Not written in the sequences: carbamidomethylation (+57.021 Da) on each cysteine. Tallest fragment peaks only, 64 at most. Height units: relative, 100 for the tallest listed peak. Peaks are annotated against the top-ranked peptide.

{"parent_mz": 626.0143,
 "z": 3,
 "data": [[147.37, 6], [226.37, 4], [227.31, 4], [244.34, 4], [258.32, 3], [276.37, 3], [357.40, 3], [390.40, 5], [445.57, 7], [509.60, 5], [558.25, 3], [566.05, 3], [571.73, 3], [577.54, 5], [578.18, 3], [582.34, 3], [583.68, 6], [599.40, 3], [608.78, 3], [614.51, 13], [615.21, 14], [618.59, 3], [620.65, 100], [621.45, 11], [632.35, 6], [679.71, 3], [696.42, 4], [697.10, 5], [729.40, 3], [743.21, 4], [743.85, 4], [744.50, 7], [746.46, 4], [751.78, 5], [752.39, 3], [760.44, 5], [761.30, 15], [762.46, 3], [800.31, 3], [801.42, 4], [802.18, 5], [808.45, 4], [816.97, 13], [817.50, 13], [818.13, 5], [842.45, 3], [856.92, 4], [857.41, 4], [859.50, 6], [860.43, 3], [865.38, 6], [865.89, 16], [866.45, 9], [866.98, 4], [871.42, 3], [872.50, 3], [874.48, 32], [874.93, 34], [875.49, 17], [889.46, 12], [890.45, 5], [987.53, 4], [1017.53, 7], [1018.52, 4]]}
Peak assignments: 147.37 = y1 | 566.05 = y10(2+) | 802.18 = y14(2+) | 599.40 = b5 | 746.46 = b6 | 874.93 = b8 | 865.89 = b15(2+)
Suggested sequence: LCVLLM(+15.99)GAAWVLCLLK (about even)

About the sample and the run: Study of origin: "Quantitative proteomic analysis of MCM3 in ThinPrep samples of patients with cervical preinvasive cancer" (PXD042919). The sample was obtained from Homo sapiens. Sample conditions: material: cervical cytology cells (ThinPrep liquid-based sample); method: Orbitrap Fusion, DDA. Proteolysis was carried out with trypsin. Expect fragment mass errors of up to 0.5 m/z.